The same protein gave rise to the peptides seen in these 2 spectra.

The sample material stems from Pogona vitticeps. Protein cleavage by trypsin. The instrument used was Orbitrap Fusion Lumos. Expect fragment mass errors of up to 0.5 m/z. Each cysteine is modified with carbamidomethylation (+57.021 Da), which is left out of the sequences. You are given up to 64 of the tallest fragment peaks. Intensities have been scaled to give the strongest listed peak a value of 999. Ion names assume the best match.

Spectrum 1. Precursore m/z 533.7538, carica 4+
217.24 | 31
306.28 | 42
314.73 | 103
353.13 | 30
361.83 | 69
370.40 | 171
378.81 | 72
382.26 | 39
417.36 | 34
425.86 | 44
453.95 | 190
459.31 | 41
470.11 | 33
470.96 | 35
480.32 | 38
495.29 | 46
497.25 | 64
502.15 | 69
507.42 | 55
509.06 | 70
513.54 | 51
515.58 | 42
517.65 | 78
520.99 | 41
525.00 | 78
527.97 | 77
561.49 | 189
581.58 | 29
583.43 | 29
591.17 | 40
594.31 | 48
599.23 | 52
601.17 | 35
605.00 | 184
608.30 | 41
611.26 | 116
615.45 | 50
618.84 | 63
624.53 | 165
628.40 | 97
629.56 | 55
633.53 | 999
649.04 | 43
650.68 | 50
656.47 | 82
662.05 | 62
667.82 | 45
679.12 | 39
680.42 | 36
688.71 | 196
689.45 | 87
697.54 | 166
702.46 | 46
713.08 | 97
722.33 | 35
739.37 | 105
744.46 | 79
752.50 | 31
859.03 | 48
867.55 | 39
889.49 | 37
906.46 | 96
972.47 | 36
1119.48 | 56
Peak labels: 906.46 = y8; 561.49 = y10^2 +SQ; 633.53 = y12^2 +GS; 697.54 = y13^2 +Q; 382.26 = b3 +MLH; 497.25 = b4 +D; 611.26 = b5 +N; 739.37 = b6 +Q; 370.40 = b6^2; 889.49 = y8-NH3; 722.33 = b6-NH3; 217.24 = a2; 453.95 = y8^2 or b8-H2O^2; 605.00 = y11^2 or b11-H2O^2
ID: MLHDNQQGSSQPRQSGSFK
ID confidence: confident, 99%

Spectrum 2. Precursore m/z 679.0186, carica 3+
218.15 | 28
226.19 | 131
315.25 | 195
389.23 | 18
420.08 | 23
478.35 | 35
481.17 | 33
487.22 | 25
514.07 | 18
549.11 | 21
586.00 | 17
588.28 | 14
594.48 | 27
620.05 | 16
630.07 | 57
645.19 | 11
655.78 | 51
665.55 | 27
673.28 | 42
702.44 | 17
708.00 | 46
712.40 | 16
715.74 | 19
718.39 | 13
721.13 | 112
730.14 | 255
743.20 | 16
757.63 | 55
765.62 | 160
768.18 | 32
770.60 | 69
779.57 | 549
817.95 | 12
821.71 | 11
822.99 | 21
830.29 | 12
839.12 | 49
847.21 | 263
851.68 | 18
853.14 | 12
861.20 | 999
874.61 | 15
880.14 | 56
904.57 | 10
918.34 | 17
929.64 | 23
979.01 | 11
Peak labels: 218.15 = y2 +KA; 315.25 = y3 +P; 478.35 = y4 +Y; 839.12 = y15^2; 630.07 = b11^2; 730.14 = b13^2 +VT; 779.57 = b14^2 +V; 861.20 = b15^2 +Y; 721.13 = b13-H2O^2; 770.60 = b14-H2O^2; 673.28 = prec-H2O^3
ID: ARMRPPEGYEAVTVYPKA
ID confidence: confident, 99%

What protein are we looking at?
PDZ and LIM domain protein 3 (PDLIM3, A0A6J0UD35).

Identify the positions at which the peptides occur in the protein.
MLHDNQQGSSQPRQSGSFK (236-254), ARMRPPEGYEAVTVYPKA (346-363).

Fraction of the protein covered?
10% of the sequence (37 out of 363 residues).